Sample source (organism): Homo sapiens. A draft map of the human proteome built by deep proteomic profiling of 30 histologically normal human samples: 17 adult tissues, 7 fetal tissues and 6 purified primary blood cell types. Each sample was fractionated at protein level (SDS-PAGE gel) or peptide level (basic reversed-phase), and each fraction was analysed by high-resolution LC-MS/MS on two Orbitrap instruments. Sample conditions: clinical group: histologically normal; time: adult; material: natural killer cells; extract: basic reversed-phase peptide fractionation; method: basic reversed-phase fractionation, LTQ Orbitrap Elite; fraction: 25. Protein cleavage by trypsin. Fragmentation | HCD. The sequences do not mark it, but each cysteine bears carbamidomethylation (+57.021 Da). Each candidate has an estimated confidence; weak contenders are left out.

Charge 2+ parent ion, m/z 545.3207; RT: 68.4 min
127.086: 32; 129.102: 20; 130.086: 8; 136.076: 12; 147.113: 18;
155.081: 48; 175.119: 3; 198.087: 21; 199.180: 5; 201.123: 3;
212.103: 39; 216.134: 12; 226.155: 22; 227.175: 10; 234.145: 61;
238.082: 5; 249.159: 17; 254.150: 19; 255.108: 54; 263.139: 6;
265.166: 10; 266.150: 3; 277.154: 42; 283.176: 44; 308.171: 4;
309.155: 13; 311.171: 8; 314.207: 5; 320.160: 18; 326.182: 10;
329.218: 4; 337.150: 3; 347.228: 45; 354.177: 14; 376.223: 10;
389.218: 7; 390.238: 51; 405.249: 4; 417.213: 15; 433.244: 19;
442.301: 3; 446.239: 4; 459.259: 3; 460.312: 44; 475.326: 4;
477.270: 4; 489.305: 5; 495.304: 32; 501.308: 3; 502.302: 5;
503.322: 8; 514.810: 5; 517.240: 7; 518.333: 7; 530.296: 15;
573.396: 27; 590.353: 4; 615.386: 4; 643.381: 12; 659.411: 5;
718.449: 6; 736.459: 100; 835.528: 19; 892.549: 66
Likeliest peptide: [Carbamyl]-GPGVYILLSK (prob. 0.99)
Modified residues: carbamylation on the N-terminus
Chemical formula: C51H84N12O14
Mass error: +3.5 ppm
Bonds covered: 9 of 9
Source protein: Granzyme A (GZMA, P12544)
Protein positions: 239-248
Taxon: Homo sapiens
Neutral mass: 1088.627 Da
What each peak is: 147.113 = y1, 234.145 = y2, 347.228 = y3, 460.312 = y4, 573.396 = y5, 736.459 = y6, 835.528 = y7, 892.549 = y8, 495.304 = y9++, 198.087 = b2, 255.108 = b3, 354.177 = b4, 517.240 = b5, 129.102 = y1-H2O, 130.086 = y1-NH3, 216.134 = y2-H2O, 329.218 = y3-H2O, 442.301 = y4-H2O, 718.449 = y6-H2O, 326.182 = a4, 127.086 = int. PG-CO, 155.081 = int. PG, 199.180 = int. IL-CO, 201.123 = int. LS, 227.175 = int. IL, 249.159 = int. YI-CO, 254.150 = int. PGV, 263.139 = int. VY, 277.154 = int. YI, 314.207 = int. LLS, 320.160 = int. GVY, 376.223 = int. VYI, 390.238 = int. YIL, 417.213 = int. PGVY, 433.244 = int. GVYI, 489.305 = int. VYIL, 503.322 = int. YILL, 530.296 = int. PGVYI, 643.381 = int. PGVYIL, 136.076 = immonium Y